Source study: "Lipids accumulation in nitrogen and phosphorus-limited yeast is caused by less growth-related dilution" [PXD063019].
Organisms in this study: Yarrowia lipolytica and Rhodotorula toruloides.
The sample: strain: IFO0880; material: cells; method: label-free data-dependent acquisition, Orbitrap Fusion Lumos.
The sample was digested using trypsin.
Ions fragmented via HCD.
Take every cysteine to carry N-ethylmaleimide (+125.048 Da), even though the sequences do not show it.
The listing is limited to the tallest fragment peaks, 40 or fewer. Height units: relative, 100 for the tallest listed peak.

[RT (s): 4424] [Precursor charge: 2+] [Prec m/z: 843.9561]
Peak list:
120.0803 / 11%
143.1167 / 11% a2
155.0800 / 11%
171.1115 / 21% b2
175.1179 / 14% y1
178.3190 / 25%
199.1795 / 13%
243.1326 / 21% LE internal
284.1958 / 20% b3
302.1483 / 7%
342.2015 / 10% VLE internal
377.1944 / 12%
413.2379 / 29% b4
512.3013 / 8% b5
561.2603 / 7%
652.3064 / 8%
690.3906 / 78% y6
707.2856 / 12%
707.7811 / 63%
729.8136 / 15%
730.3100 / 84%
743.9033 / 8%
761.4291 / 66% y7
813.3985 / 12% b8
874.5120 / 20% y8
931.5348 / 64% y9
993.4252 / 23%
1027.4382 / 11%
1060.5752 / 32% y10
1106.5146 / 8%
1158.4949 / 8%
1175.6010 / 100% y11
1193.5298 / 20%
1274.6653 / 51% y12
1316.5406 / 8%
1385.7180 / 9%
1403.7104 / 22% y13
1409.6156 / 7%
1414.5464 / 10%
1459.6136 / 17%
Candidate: AVLEVDEGLAPAYLAR (prob. 99%)
Modifications: none
Elemental formula: C76H123N19O24
Calculated mass: 1685.8988 Da
Matched intensity: 59%
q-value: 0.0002
Precursor neutral mass: 1685.898 Da
Order not shown by the fragments: A1-V2, P11-A15